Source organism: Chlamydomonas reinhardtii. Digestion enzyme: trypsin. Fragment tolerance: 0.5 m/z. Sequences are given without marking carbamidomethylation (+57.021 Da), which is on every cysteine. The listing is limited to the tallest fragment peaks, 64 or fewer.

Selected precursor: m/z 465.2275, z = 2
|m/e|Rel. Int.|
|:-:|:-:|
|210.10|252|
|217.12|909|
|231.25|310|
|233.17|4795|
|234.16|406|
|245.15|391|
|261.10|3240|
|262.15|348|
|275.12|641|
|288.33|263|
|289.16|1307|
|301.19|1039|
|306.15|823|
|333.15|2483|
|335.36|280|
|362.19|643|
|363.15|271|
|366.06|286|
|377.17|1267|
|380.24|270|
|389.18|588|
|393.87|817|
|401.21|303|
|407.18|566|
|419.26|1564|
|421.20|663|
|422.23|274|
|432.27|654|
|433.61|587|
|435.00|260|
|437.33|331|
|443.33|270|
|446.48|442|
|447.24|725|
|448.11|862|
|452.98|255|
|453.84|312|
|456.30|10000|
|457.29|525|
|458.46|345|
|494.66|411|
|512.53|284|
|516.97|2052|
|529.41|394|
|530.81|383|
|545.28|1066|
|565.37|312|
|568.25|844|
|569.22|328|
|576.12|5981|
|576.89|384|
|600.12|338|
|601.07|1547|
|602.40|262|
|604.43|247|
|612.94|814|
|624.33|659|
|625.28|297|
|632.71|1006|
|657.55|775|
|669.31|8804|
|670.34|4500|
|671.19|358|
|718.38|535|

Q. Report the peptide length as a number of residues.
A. It has 7 residues.

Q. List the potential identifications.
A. FITFDMR [probable, 90%]

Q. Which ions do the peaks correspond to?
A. 233.17 (a(2)+); 261.10 (b(2)+); 289.16 (y(2)-NH3+); 306.15 (y(2)+); 362.19 (b(3)+); 421.20 (y(3)+); 456.30 (p-H2O++); 568.25 (y(4)+); 569.22 (y(4)+ M+1); 624.33 (b(5)+); 625.28 (b(5)+ M+1); 669.31 (y(5)+); 670.34 (y(5)+ M+1)

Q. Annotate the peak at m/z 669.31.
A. The ion y(5)+ accounts for m/z 669.31: the last 5 residues (TFDMR), charge 1+.

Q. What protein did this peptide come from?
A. Chloroplast RNase J variant 1 (RNJ1, B2YFW5), residues 231 to 237.

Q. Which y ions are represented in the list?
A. y2, y3, y4 and y5.